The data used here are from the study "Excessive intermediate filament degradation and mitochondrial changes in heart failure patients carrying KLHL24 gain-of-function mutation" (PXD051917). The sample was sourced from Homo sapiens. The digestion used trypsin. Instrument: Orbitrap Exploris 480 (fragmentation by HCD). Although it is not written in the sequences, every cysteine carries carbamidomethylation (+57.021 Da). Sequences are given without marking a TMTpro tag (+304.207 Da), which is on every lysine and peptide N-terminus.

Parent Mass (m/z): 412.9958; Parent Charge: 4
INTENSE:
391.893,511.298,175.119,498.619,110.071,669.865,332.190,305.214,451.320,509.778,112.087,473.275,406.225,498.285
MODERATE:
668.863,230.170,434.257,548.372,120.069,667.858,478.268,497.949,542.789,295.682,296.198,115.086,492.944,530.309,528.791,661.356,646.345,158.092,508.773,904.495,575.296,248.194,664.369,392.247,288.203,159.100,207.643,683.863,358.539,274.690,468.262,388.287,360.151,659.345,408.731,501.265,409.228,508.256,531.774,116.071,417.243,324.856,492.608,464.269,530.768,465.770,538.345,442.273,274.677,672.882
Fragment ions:
- immonium R-NH3, 112.087
- y2 2+, 274.690
- b2 2+, 295.682
- tag ion, 305.214
- b5 3+, 324.856
- b4 2+, 408.731
- b1, 434.257
- y1, 451.320
- b5-NH3 2+, 478.268
- y6 2+, 530.309
- b6-NH3 2+, 542.789
- y2, 548.372
Best hit: ERPEREPK [0.99]
Elemental formula: C59[13C]14H123N17[15N]4O21
Error: -0.8 ppm
Bond coverage: 6 of 7
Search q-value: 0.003
Measured neutral mass: 1647.954 Da
Stretches of unproven order: P3-E4